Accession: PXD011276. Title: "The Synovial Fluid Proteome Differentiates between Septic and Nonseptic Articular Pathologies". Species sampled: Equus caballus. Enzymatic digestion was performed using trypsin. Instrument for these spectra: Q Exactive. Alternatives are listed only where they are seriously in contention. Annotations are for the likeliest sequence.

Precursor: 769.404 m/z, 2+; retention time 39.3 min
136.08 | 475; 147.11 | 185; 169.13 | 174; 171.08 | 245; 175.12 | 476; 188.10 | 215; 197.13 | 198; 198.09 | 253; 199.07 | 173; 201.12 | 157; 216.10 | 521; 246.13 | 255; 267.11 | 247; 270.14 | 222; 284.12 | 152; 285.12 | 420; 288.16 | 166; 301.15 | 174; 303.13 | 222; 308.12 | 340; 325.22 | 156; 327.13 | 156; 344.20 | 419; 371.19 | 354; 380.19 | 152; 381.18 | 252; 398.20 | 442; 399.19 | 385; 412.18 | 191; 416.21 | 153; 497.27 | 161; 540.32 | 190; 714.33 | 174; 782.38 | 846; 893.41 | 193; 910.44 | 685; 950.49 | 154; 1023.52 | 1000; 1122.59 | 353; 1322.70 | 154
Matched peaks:
| m/z | ion |
|---|---|
| 175.12 | y1+ |
| 188.10 | a2+ |
| 198.09 | b2-H2O+ |
| 199.07 | b2-NH3+ |
| 201.12 | int SL |
| 216.10 | b2+ |
| 270.14 | int SSL-H2O |
| 285.12 | b3-H2O+ |
| 288.16 | int SSL |
| 303.13 | b3+ |
| 398.20 | b4-H2O+ |
| 399.19 | b4-NH3+ |
| 416.21 | b4+ |
| 497.27 | b5-H2O+ |
| 782.38 | y7+ |
| 893.41 | y8-NH3+ |
| 910.44 | y8+ |
| 1023.52 | y9+ |
| 1122.59 | y10+ |
| 1322.70 | y12+ |
Match: QSSLVLQGTNFSTR [0.99]
Molecular formula: C65H108N20O23; Theoretical neutral mass: 1536.7896 Da; Explained intensity: 61%; Bond coverage: 7 of 13; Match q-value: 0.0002; Protein match: Angiopoietin-2 (ANGPT4, F6YF49); Residues: 414-427; Protein's organism: Equus caballus; Residues the ladder does not order: Q1-S2, G8-T13